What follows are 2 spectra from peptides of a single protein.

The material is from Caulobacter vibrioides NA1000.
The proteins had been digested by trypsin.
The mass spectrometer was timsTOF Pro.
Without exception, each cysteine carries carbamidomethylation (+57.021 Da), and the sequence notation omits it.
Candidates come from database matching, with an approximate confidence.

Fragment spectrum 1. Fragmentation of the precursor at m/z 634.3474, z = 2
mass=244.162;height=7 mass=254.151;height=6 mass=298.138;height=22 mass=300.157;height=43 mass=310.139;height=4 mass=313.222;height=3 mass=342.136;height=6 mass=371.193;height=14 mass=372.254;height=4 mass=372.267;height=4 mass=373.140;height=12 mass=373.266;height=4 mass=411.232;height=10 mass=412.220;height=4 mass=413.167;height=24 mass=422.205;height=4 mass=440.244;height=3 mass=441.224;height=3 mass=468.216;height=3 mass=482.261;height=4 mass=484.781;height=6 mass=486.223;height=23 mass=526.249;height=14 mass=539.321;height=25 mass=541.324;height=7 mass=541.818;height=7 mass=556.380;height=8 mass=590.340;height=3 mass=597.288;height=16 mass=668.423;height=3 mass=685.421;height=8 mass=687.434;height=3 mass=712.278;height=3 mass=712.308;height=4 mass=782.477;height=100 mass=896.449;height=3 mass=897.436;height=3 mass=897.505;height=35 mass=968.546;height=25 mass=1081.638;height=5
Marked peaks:
244.162 → y2
298.138 → PEA internal
300.157 → b3
313.222 → ALK internal
371.193 → b4
372.254 → y3
413.167 → ADPE internal
440.244 → y8-H2O 2+
468.216 → b5-H2O
484.781 → y9 2+
486.223 → b5
539.321 → PEALK internal
541.324 → y10 2+
556.380 → y5
685.421 → y6
712.308 → b7
782.477 → y7
896.449 → b9
897.505 → y8
968.546 → y9
1081.638 → y10
Sequences that fit:
#1 ADLADPEALKPK, probability 99%

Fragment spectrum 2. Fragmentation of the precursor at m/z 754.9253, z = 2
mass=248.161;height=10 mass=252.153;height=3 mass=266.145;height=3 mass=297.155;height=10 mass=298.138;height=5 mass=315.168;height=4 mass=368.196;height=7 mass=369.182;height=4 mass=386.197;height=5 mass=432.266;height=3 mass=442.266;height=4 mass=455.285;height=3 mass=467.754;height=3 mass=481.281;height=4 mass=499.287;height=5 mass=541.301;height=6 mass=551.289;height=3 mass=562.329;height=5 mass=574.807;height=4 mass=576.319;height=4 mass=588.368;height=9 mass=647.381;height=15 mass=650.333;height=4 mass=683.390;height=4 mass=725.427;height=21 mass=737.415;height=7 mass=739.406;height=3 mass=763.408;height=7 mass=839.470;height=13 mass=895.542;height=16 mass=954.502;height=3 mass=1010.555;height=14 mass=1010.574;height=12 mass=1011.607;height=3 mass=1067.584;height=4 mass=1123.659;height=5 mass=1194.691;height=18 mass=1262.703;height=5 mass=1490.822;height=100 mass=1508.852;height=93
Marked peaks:
248.161 → y2
297.155 → b3-H2O
298.138 → b3-NH3
315.168 → b3
368.196 → b4-H2O
369.182 → b4-NH3
386.197 → b4
481.281 → b5-H2O
499.287 → b5
562.329 → y11 2+
574.807 → b12 2+
588.368 → y6
647.381 → y13 2+
725.427 → y7
895.542 → y9
1010.555 → y10
1123.659 → y11
1194.691 → y12
1508.852 → parent
Sequences that fit:
#1 QSVAIN[Deamidated]GIHGVALTK, probability 99%

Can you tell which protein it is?
Adenylosuccinate synthetase (purA, B8H3C9).

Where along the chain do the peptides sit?
ADLADPEALKPK (148-159), QSVAINGIHGVALTK (315-329).

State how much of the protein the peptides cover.
6% of the protein: 27 of 428 residues.